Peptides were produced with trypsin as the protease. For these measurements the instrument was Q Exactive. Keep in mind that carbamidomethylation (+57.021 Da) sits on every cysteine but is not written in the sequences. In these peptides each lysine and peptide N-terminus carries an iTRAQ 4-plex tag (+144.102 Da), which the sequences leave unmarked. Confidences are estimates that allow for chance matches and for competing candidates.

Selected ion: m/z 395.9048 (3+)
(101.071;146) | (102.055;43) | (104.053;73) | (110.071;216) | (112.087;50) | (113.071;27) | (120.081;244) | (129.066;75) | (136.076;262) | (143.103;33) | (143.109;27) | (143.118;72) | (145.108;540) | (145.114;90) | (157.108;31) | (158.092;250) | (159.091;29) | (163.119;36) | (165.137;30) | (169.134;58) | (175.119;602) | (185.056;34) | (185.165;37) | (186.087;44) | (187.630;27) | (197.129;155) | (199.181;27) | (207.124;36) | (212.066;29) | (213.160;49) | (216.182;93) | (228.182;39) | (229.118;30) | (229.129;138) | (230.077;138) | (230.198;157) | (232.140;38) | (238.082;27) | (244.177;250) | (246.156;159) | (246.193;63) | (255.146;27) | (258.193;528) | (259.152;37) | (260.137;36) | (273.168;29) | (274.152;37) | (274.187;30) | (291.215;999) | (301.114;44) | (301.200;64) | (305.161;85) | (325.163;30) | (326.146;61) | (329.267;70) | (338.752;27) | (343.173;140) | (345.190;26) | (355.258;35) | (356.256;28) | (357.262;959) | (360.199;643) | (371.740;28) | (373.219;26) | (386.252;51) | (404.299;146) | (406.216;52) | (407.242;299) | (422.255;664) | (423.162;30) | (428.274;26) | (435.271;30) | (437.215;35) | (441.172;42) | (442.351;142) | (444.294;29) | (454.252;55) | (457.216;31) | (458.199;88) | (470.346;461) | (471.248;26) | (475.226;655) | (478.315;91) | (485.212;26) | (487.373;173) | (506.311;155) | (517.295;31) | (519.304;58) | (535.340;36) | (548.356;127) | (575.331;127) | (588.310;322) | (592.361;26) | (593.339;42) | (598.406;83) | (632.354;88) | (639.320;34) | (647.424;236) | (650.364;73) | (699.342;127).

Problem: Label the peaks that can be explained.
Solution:
mz,ion
175.119,y1
246.156,y2
360.199,y3
475.226,y4
588.310,y5
258.193,b1
357.262,b2
470.346,b3
598.406,b4
157.108,y1-H2O
158.092,y1-NH3
229.129,y2-NH3
343.173,y3-NH3
457.216,y4-H2O
458.199,y4-NH3
699.342,y6-NH3
230.198,a1
329.267,a2
442.351,a3
185.165,int VL-CO
186.087,int NA
213.160,int VL
229.118,int ID
230.077,int DN
301.114,int DNA
101.071,imm(Q)
112.087,imm(R-NH3)
145.108,cleaved tag

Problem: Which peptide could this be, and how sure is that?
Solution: IVLQIDNAR, 0.99